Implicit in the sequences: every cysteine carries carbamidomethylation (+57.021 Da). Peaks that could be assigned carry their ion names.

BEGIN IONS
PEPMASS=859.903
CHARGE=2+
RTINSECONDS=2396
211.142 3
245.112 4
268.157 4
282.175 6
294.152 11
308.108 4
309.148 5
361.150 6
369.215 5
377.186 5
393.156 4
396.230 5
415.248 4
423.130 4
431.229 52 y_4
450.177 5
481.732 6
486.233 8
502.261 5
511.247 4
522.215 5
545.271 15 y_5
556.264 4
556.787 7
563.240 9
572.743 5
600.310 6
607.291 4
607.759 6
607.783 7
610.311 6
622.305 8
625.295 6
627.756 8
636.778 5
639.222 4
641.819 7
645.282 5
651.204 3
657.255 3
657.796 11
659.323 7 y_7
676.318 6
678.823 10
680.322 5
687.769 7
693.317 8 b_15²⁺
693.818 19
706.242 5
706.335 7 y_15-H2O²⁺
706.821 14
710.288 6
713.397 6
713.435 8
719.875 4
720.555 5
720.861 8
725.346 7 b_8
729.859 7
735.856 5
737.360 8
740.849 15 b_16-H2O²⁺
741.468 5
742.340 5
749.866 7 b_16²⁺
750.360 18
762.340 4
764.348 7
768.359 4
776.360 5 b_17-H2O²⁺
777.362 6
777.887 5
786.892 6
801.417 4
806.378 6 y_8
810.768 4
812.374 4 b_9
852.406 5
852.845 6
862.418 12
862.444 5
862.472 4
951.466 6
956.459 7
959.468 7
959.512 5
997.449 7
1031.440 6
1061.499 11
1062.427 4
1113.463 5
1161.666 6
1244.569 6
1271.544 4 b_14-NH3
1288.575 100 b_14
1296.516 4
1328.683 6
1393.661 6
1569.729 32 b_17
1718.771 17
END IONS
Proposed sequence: GMTVAAHGSTFGGNPLAM
Probability correct: 0.98
Formula: C73H115N21O23S2; Explained intensity: 33%; Protein: Acetylornithine aminotransferase 2 (argD2, Q9A652); Residues: 274-291; Cleavage: one end was not made by the enzyme; Order taken from the database: G1-G8

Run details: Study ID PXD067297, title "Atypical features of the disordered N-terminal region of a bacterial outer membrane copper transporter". Species of origin: Caulobacter vibrioides NA1000. The peptides come from proteins digested with trypsin. Recorded on timsTOF Pro.